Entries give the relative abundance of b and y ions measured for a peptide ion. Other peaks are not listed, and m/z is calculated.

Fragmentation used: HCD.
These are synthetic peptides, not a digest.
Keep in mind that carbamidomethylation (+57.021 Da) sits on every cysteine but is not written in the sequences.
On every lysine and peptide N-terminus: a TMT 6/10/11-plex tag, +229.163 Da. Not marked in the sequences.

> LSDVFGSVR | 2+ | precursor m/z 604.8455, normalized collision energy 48
175.119	58	y1
274.187	7	y2
343.254	16	b1
361.219	4	y3
418.241	7	y4
430.286	8	b2
545.313	100	b3
565.309	7	y5
644.382	35	b4
664.378	31	y6
779.405	2	y7
791.450	8	b5
848.472	9	b6
866.437	5	y8
935.504	2	b7

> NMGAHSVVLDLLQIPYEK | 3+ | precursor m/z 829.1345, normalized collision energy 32
370.689	4	b5 2+
376.276	12	y1
383.221	7	y4 2+
414.205	13	b6 2+
463.739	16	b7 2+
505.318	8	y2
513.274	30	b8 2+
569.816	10	b9 2+
603.312	3	b4
627.329	100	b10 2+
668.382	4	y3
683.871	46	b11 2+
740.413	18	b12 2+
765.434	95	y4
804.443	16	b13 2+
827.403	2	b6
830.000	22	y12 2+
860.984	3	b14 2+
878.518	13	y5
926.472	3	b7
1006.577	6	y6
1025.540	3	b8
1119.661	3	y7
1253.651	2	b10

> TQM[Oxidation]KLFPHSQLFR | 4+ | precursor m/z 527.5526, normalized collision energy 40
175.119	96	y1
322.187	12	y2
331.218	8	b1
394.214	12	y6 2+
435.271	16	y3
442.741	16	y7 2+
459.276	32	b2
482.289	52	b4 2+
538.831	36	b5 2+
563.330	20	y4
612.365	32	b6 2+
650.362	100	y5
787.421	32	y6
884.474	48	y7
1031.542	8	y8

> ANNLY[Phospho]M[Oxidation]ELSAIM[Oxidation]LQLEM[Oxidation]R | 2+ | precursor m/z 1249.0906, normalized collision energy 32
175.119	57	y1
301.207	93	b1
322.154	62	y2
415.250	90	b2
451.197	26	y3
529.293	100	b3
564.281	25	y4
642.377	92	b4
692.340	24	y5
805.424	32	y6
885.407	51	b5
952.459	22	y7
1032.442	6	b6
1065.543	9	y8
1161.485	23	b7
1223.612	15	y10
1274.569	28	b8
1336.696	9	y11
1432.638	14	b10
1465.739	8	y12
1545.722	16	b11

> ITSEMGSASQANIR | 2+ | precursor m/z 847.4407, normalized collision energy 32
175.119	5	y1
343.254	10	b1
444.302	3	b2
531.334	2	b3
660.377	5	b4
688.374	1	y6
759.411	1	y7
791.417	3	b5
846.443	1	y8
848.439	100	b6
903.464	4	y9
935.471	2	b7
1006.508	2	b8
1034.505	4	y10
1093.540	1	b9
1163.547	2	y11
1221.598	1	b10
1250.579	4	y12
1292.635	1	b11
1351.627	10	y13
1406.678	1	b12
1519.762	2	b13

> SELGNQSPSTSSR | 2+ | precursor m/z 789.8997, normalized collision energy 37
175.119	49	y1
262.151	11	y2
317.202	40	b1
349.183	11	y3
446.245	100	b2
450.231	11	y4
537.263	5	y5
559.329	47	b3
616.350	29	b4
634.315	53	y6
721.348	35	y7
730.393	41	b5
849.406	17	y8
858.452	57	b6
945.484	82	b7
963.449	18	y9
1020.470	66	y10
1042.537	2	b8
1129.569	10	b9
1133.555	55	y11
1230.616	5	b10
1262.597	26	y12
1317.648	6	b11

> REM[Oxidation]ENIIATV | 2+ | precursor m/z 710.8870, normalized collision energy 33
118.086	4	y1
219.134	43	y2
290.171	6	y3
386.271	2	b1
403.255	1	y4
453.221	28	b5 2+
509.763	83	b6 2+
515.314	3	b2
566.305	100	b7 2+
601.824	94	b8 2+
652.348	35	b9 2+
791.392	2	b4
905.435	5	b5
906.460	2	y8
1018.519	12	b6
1131.603	9	b7
1202.640	11	b8

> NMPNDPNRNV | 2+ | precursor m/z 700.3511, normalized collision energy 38
344.213	22	b1
388.230	2	y3
475.254	22	b2
584.790	4	b8 2+
599.326	100	y5
641.812	2	b9 2+
686.349	4	b4
801.376	66	b5
925.449	8	y8
1012.472	1	b7
1056.489	2	y9